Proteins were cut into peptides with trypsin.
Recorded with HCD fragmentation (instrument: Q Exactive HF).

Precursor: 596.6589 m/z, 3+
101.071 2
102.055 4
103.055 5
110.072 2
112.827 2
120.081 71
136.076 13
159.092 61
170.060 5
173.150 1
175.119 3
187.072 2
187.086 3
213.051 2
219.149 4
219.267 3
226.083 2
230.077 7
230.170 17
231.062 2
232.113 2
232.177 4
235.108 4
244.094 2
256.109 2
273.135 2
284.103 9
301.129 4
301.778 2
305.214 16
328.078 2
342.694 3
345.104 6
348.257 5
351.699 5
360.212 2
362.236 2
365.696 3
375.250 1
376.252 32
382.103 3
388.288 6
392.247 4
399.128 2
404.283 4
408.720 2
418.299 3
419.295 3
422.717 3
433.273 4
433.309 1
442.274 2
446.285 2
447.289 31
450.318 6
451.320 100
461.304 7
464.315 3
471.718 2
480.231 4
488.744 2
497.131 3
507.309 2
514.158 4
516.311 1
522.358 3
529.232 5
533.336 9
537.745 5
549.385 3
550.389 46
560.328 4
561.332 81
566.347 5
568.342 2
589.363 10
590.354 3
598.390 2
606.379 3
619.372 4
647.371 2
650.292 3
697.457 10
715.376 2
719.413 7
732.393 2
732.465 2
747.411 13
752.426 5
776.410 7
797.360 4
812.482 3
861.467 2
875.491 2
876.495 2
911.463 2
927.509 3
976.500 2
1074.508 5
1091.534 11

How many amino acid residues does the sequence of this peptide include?
10 residues in total.

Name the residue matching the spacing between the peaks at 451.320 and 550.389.
The difference is 99.069, which corresponds to valine (V), residue mass 99.068.

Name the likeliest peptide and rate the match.
#1 (+304.21)-AANWNDDFVK(+304.21) (secure, 99%)

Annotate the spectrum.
{"451.320": "y1+", "561.332": "b3+", "120.081": "imm(F)", "159.092": "imm(W)", "550.389": "y2+", "376.252": "b1+", "447.289": "b2+", "305.214": "tag ion", "747.411": "b4+", "697.457": "y3+", "533.336": "a3+", "230.077": "internal-ND", "719.413": "a4+", "345.104": "internal-NDD", "348.257": "a1+", "301.129": "internal-NW", "419.295": "a2+", "812.482": "y4+", "927.509": "y5+", "273.135": "internal-NW-CO", "231.062": "internal-DD", "433.309": "y1-H2O+"}
Looks chimeric with: (+304.21)-SPTGEVIFGGETMR [z=3] - y1+ 175.119, b4+ 647.371, y6+ 650.292, b5+ 776.410, y7+ 797.360